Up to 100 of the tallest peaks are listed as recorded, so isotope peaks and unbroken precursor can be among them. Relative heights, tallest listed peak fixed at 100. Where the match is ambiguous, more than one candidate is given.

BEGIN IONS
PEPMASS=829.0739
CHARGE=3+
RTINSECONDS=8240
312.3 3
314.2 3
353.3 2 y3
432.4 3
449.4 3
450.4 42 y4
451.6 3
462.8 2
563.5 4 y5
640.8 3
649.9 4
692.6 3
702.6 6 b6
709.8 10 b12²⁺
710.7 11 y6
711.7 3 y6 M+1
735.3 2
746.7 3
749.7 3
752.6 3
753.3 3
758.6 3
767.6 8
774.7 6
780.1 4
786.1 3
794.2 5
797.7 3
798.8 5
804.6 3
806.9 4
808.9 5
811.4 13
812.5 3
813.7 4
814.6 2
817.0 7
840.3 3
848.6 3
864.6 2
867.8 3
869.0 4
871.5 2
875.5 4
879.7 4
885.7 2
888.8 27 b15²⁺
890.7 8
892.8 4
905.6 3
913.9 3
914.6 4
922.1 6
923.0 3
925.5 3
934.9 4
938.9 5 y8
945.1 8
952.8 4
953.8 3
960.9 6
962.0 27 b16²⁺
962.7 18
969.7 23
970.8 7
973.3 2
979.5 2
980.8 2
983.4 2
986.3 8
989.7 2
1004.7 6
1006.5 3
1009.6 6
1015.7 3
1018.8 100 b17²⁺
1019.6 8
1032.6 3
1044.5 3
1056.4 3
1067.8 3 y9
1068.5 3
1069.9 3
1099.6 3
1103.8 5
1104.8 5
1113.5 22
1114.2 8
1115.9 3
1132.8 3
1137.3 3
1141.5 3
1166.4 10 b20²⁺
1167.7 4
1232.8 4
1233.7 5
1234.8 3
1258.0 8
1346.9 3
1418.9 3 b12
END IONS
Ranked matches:
1. GFAFLR[+10.0083]PEDEDMEDIFIPPTK[+8.0142], probability 99%
Formula: C101[13C]12H167N19[15N]6O35S | Calculated mass: 2484.2002 Da | Intensity explained: 39% | Species: Staphylococcus aureus | Measured neutral mass: 2484.200 Da | Order taken from the database: G1-R6, P7-M12, D14-I15, P19-T20

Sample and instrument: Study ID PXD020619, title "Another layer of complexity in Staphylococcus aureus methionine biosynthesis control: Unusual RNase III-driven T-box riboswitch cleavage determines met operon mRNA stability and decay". This sample is of Staphylococcus aureus subsp. aureus str. Newman origin. The protein sample was treated with trypsin for digestion. The technique used to fragment the peptides was CID. Low-resolution MS/MS; allow 0.5 m/z on fragment masses.